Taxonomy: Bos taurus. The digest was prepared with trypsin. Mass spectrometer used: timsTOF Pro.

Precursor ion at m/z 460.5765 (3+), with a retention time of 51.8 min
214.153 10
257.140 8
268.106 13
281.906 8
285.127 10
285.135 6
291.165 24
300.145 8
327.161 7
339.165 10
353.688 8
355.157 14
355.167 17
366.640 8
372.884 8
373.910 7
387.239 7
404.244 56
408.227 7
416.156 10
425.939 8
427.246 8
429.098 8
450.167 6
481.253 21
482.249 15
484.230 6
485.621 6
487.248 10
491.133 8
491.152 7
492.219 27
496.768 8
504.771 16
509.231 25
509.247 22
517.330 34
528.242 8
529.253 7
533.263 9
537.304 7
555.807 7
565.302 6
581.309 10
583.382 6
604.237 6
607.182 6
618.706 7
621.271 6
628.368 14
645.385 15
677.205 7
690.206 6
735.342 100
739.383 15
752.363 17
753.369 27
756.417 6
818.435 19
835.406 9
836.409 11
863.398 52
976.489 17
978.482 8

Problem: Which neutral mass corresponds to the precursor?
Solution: 1378.708 Da, i.e. (m/z − 1.00728) × 3.

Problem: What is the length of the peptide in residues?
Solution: Number of residues: 12.

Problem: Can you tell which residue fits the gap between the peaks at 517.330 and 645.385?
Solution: A gap of 128.055 fits glutamine (Q), residue mass 128.059.

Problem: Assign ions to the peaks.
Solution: 291.165 [y(3)], 404.244 [y(4)], 517.330 [y(5)], 645.385 [y(6)], 504.771 [y(9)++], 509.247 [b(4)], 735.342 [b(6)], 863.398 [b(7)], 976.489 [b(8)], 628.368 [y(6)-NH3], 756.417 [y(7)-H2O], 427.246 [y(8)-H2O++], 355.167 [b(3)-NH3], 492.219 [b(4)-NH3], 481.253 [a(4)], 835.406 [a(7)], 257.140 [int. FH-CO], 285.135 [int. FH], 355.157 [int. PEQ]

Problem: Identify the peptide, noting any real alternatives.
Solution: [Gln->pyro-Glu]-QLFHPEQLISGK (99%)

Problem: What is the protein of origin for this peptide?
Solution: Tubulin alpha-1C chain (TUBA1C, Q3ZCJ7), residues 85 to 96; it is shared, with other genes numbering 2.

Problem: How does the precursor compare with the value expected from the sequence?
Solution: Taking 460.5821 as the calculated m/z, the error equals -12.2 ppm.